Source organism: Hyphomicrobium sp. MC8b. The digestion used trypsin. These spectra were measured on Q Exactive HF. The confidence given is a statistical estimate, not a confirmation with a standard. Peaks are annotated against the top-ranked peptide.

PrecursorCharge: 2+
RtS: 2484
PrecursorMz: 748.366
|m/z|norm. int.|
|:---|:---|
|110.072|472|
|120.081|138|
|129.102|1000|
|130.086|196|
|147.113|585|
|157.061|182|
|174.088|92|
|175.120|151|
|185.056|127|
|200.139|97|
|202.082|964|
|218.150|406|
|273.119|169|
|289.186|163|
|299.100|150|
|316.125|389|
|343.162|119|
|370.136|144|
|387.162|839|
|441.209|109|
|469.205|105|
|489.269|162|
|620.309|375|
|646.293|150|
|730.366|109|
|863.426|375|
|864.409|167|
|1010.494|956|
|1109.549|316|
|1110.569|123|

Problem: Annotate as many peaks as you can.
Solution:
mz,ion
147.113,y1 +K
218.150,y2 +A
289.186,y3 +A
489.269,y5 +AE
620.309,y6 +M
863.426,y8 +DK
1010.494,y9 +F
1109.549,y10 +V
202.082,b2 +NS
316.125,b3 +N
387.162,b4 +A
129.102,y1-H2O
130.086,y1-NH3
200.139,y2-H2O
185.056,b2-NH3
299.100,b3-NH3
370.136,b4-NH3
469.205,b5-NH3
174.088,a2
273.119,int. SNA
343.162,int. AEAA
120.081,immonium F

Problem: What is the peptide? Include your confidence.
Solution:
  NSNAVFDKMAEAAK: high, 99%

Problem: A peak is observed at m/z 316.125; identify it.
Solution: m/z 316.125 is assigned as b3, that is, the first 3 residues (NSN), charge 1+.